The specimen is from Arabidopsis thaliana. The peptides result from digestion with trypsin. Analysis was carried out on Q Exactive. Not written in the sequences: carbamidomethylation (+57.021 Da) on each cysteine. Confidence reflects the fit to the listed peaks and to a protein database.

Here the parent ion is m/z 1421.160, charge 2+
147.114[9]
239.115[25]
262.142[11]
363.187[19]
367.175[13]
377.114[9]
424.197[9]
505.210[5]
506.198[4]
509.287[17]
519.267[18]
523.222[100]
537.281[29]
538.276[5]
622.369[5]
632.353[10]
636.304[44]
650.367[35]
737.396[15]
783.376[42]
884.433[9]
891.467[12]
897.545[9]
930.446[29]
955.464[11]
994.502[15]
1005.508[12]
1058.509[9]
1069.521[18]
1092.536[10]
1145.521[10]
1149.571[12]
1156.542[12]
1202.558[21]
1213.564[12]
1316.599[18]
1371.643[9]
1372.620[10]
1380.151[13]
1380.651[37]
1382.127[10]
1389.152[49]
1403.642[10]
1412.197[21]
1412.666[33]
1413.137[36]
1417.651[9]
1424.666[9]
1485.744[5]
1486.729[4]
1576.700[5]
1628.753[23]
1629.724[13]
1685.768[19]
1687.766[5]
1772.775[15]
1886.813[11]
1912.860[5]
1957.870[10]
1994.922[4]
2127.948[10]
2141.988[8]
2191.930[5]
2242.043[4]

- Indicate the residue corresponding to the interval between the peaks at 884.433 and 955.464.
  That is a gap of 71.031, so it matches alanine (A) (residue mass 71.037).

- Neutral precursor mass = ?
  Neutral mass: 2840.305 Da; formula: (m/z − 1.00728) × 2.

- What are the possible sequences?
  HTGAGILSM(ox)ANSGPNTNGSQFFICTDK (confidence 0.99)

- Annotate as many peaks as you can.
  523.222 → y4
1389.152 → p-CH4SO²⁺
636.304 → y5
783.376 → y6
650.367 → b7
1412.666 → p-NH3²⁺
930.446 → y7
537.281 → b6
239.115 → b2
1628.753 → y14
1202.558 → y10
1685.768 → y15
363.187 → y3
1069.521 → b11
519.267 → b6-H2O
1316.599 → y11
509.287 → a6
1772.775 → y16
737.396 → b8
367.175 → b4
1149.571 → b13-CH4SO
1213.564 → b13
1156.542 → b12
891.467 → b10-CH4SO
262.142 → y2
955.464 → b10
1145.521 → y9
632.353 → b7-H2O
2127.948 → y20-CH4SO
1957.870 → y18
884.433 → b9
147.114 → y1
377.114 → internal CTD
1417.651 → y12
1058.509 → y8
424.197 → b5
1424.666 → b15
622.369 → a7
2191.930 → y20
505.210 → y4-H2O
506.198 → y4-NH3

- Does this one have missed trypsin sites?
  None present.

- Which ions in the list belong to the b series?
  b2, b4, b5, b6, b7, b8, b9, b10, b11, b12, b13 and b15.

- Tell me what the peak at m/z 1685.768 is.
  m/z 1685.768 corresponds to y15, i.e. the last 15 residues (GPNTNGSQFFICTDK), charge 1+.

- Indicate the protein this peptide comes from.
  Peptidyl-prolyl cis-trans isomerase CYP18-4 (CYP18-4, Q42406), residues 99 to 125.